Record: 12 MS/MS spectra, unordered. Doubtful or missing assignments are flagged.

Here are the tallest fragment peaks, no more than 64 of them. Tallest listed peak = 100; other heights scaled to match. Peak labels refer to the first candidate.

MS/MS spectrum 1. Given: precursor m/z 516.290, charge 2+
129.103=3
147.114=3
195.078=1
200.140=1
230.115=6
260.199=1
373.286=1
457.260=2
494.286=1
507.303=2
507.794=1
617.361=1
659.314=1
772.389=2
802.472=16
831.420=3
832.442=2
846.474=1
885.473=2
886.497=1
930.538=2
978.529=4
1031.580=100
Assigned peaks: 147.114: y1 +K, 260.199: y2 +L, 802.472: y7, 930.538: y8 +Q, 230.115: b2 +TQ, 772.389: b7, 885.473: b8 +L, 129.103: y1-H2O, 457.260: y8-NH3++, 1031.580: precursor
Candidate peptides: {"TQQLTAELK": 0.98}
Cleavages seen: 4 of 8

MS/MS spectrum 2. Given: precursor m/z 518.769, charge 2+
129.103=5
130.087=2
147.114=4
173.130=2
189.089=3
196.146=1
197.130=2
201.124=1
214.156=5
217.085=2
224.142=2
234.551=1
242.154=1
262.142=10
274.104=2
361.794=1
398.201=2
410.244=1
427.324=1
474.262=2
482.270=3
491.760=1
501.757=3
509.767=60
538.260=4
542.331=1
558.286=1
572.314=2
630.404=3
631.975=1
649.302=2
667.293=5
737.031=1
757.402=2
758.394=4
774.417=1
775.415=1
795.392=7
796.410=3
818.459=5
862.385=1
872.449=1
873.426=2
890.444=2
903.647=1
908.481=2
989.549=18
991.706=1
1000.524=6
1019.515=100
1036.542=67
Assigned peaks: 147.114: y1 +K, 262.142: y2 +D, 538.260: y4 +FE, 667.293: y5 +E, 795.392: y6 +K, 398.201: y6++, 908.481: y7 +L, 242.154: b2 +QL, 775.415: b6, 890.444: b7 +D, 129.103: y1-H2O, 130.087: y1-NH3, 224.142: b2-H2O, 482.270: b4-NH3, 757.402: b6-H2O, 214.156: a2, 509.767: precursor-H2O++, 1036.542: precursor
Candidate peptides: {"QLKEFEDK": 0.95}
Cleavages seen: 6 of 7

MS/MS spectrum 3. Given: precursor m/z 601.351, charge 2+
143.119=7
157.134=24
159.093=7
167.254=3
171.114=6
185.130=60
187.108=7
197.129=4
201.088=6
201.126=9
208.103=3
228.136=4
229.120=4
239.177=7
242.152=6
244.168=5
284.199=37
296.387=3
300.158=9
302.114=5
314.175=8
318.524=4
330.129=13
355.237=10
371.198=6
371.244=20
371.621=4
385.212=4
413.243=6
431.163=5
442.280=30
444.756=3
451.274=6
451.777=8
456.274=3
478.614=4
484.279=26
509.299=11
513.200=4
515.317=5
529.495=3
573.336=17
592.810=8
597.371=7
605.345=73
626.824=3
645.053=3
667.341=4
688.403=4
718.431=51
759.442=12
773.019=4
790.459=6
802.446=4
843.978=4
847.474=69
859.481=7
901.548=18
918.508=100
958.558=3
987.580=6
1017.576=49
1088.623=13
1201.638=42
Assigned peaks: none
Candidate peptides: no confident match

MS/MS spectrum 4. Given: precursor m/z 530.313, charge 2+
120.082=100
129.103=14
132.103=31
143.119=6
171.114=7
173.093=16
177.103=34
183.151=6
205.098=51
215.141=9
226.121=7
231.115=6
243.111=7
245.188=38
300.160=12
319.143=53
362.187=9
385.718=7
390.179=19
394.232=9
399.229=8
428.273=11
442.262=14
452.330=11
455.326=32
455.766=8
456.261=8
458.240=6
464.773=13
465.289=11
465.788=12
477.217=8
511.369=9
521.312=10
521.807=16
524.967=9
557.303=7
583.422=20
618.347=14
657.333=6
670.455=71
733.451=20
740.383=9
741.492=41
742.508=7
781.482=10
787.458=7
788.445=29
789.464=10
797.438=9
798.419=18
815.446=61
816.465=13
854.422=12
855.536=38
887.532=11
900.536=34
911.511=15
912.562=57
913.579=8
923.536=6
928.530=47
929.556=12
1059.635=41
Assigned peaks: 132.103: y1 +L, 245.188: y2 +L, 455.326: y4 +PL, 583.422: y5 +K, 670.455: y6 +S, 741.492: y7 +A, 855.536: y8 +N, 428.273: y8++, 912.562: y9 +G, 205.098: b2 +FG, 319.143: b3 +N, 390.179: b4 +A, 477.217: b5 +S, 815.446: b8 +KPL, 928.530: b9 +L, 464.773: b9++, 797.438: b8-H2O, 798.419: b8-NH3, 911.511: b9-NH3, 455.766: b9-H2O++, 456.261: b9-NH3++, 177.103: a2, 362.187: a4, 900.536: a9, 521.312: precursor-H2O++, 521.807: precursor-NH3++, 243.111: internal GNA, 452.330: internal KPLL, 120.082: F immonium
Candidate peptides: {"FGNASKPLLL": 0.99}
Cleavages seen: 8 of 9

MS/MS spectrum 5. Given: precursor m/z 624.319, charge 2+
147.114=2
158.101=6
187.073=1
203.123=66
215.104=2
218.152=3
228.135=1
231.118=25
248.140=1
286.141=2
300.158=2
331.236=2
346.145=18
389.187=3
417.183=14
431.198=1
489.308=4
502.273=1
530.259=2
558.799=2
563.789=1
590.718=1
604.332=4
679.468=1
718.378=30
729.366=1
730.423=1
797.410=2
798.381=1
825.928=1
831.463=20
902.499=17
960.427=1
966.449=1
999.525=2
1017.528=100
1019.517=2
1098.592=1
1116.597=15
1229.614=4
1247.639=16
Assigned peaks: 147.114: y1 +K, 218.152: y2 +A, 331.236: y3 +L, 489.308: y5 +GT, 604.332: y6 +N(+0.98), 718.378: y7 +N, 831.463: y8 +I, 902.499: y9 +A, 1017.528: y10 +D, 1116.597: y11 +V, 558.799: y11++, 231.118: b2 +MV, 346.145: b3 +D, 417.183: b4 +A, 999.525: y10-H2O, 1098.592: y11-H2O, 203.123: a2, 389.187: a4, 1247.639: precursor, 187.073: internal DA, 215.104: internal VD, 228.135: internal IN, 286.141: internal VDA, 300.158: internal DAI
Candidate peptides: {"MVDAINN(+0.98)GTLAK": 0.99}
Cleavages seen: 10 of 11

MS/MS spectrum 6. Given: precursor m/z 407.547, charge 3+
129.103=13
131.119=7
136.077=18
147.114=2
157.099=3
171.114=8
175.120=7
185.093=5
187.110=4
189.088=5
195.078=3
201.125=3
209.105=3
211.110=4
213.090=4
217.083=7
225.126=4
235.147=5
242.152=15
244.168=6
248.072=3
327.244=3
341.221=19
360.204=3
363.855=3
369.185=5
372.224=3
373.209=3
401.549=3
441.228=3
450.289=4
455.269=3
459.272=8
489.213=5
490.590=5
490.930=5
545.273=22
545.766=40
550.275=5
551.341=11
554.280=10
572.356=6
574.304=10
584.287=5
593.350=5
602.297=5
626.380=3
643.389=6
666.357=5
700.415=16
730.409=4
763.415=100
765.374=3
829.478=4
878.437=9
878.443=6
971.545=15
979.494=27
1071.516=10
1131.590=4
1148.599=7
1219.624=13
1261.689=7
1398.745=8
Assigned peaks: 147.114: y1 +K, 244.168: y2 +P, 341.221: y3 +P, 171.114: y3++, 455.269: y4 +N, 489.213: b4, 602.297: b5 +I, 129.103: y1-H2O, 584.287: b5-H2O, 574.304: a5, 1219.624: precursor, 136.077: Y immonium
Candidate peptides: {"SYHTIYNPPK via the M+1 peak": 0.75, "another sequence or form": 0.25}

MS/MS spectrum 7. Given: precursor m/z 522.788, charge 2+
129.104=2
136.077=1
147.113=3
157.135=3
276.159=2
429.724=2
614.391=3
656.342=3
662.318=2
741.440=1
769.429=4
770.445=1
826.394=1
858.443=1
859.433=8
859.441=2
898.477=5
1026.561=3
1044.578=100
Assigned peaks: 147.113: y1 +K, 276.159: y2 +E, 656.342: b5, 769.429: b6 +L, 898.477: b7 +E, 129.104: y1-H2O, 770.445: y6-NH3, 1044.578: precursor
Candidate peptides: {"QEIERLEK": 0.70, "another sequence or form": 0.30}

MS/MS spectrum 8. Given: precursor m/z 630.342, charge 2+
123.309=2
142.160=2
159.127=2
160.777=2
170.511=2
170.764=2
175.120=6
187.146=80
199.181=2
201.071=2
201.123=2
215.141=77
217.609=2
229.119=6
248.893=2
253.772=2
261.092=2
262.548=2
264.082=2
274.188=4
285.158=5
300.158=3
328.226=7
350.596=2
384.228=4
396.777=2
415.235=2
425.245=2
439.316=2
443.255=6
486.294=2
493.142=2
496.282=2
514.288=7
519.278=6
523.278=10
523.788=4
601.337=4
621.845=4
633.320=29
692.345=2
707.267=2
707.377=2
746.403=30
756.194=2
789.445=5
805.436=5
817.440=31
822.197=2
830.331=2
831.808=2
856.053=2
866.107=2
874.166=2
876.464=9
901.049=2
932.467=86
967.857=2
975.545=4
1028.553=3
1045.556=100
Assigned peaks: 175.120: y1 +R, 274.188: y2 +V, 519.278: y4 +NM, 633.320: y5 +N, 746.403: y6 +L, 817.440: y7 +A, 932.467: y8 +D, 1045.556: y9 +L, 523.278: y9++, 215.141: b2 +TL, 328.226: b3 +L, 443.255: b4 +D, 514.288: b5 +A, 425.245: b4-H2O, 496.282: b5-H2O, 187.146: a2, 486.294: a5, 201.123: internal LD-CO, 229.119: internal LD, 300.158: internal LDA
Candidate peptides: {"TLLDALNNMVR": 0.99}
Cleavages seen: 8 of 10

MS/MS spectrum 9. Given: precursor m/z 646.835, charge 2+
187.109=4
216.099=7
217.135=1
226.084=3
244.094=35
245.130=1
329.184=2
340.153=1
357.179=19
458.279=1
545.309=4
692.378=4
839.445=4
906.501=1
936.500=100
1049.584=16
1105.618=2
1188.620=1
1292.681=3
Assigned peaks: 458.279: y4, 545.309: y5 +S, 692.378: y6 +F, 839.445: y7 +F, 936.500: y8 +P, 1049.584: y9 +L, 244.094: b2 +NE, 357.179: b3 +L, 226.084: b2-H2O, 340.153: b3-NH3, 216.099: a2, 329.184: a3, 217.135: internal PF-CO, 245.130: internal PF
Candidate peptides: {"NELPFFSSPVR": 0.99}
Cleavages seen: 6 of 10

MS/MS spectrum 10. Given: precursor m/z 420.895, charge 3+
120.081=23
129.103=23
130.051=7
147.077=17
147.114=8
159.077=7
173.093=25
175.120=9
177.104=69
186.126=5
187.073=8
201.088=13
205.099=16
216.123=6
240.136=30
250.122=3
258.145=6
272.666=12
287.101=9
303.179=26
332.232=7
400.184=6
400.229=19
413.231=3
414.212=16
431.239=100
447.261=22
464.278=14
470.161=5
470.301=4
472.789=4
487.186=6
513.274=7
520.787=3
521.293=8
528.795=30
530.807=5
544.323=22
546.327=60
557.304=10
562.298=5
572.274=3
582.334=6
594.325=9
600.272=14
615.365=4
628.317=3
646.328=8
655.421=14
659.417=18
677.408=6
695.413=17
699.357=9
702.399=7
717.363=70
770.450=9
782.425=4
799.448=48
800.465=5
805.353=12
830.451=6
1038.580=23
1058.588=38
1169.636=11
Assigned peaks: 147.114: y1 +K, 332.232: y3 +GK, 447.261: y4 +D, 546.327: y5 +V, 659.417: y6 +I, 1058.588: y10, 594.325: y11++ +E, 201.088: b2 +AE, 487.186: b5 +DGN, 600.272: b6 +L, 129.103: y1-H2O, 520.787: y10-H2O++, 521.293: y10-NH3++, 1169.636: y11-H2O, 470.161: b5-NH3, 173.093: a2, 572.274: a6, 287.101: internal DGN, 400.184: internal DGNL
Candidate peptides: {"AEDGNLIVDGKK via the M+2 peak": 0.99}
Cleavages seen: 8 of 11

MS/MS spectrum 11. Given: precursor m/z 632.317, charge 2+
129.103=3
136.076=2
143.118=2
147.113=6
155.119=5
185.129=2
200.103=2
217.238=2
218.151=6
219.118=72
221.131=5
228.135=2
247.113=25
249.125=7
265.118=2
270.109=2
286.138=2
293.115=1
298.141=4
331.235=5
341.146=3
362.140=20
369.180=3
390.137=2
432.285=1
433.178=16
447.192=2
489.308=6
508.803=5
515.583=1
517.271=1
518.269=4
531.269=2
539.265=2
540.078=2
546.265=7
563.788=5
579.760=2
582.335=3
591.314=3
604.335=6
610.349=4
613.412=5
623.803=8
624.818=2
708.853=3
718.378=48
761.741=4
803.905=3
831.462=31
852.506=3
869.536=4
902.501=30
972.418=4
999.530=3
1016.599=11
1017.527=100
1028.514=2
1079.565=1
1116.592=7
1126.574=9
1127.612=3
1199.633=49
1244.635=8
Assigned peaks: 147.113: y1 +K, 218.151: y2 +A, 331.235: y3 +L, 432.285: y4 +T, 489.308: y5 +G, 604.335: y6 +N(+0.98), 718.378: y7 +N, 831.462: y8 +I, 902.501: y9 +A, 1017.527: y10 +D, 1116.592: y11 +V, 247.113: b2 +M(+15.99)V, 362.140: b3 +D, 433.178: b4 +A, 546.265: b5 +I, 129.103: y1-H2O, 298.141: b3-CH4SO, 369.180: b4-CH4SO, 219.118: a2, 518.269: a5, 623.803: precursor-NH3++, 185.129: internal AI, 228.135: internal IN
Candidate peptides: {"M(+15.99)VDAINN(+0.98)GTLAK": 0.99}
Cleavages seen: 11 of 11

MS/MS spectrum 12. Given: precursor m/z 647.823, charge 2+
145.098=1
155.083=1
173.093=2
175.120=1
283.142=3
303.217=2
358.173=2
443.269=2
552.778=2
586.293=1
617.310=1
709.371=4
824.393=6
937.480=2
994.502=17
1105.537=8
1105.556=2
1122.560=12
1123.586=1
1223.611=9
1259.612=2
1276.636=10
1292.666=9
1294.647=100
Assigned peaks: 175.120: y1 +R, 303.217: y2 +K, 709.371: y5 +NYE, 824.393: y6 +D, 937.480: y7 +L, 994.502: y8 +G, 1122.560: y9 +Q, 1223.611: y10 +T, 173.093: b2 +AT, 358.173: b4 +QG, 586.293: b6 +LD, 1105.537: y9-NH3, 552.778: y9-H2O++, 155.083: b2-H2O, 283.142: b3-H2O, 145.098: a2, 1294.647: precursor
Candidate peptides: {"ATQGLDNYEKR": 0.99}
Cleavages seen: 8 of 10

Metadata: In terms of species, the sample is from Diplonema papillatum. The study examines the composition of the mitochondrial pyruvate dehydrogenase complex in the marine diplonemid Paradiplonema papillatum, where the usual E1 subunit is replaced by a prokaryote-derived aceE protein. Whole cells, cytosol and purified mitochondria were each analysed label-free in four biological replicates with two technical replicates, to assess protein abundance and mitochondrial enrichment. Digestion of the proteins employed trypsin. The peptides were measured on LTQ Orbitrap Elite. The peak lists were processed by MaxQuant, which moves fragments of known charge to their 1+ m/z.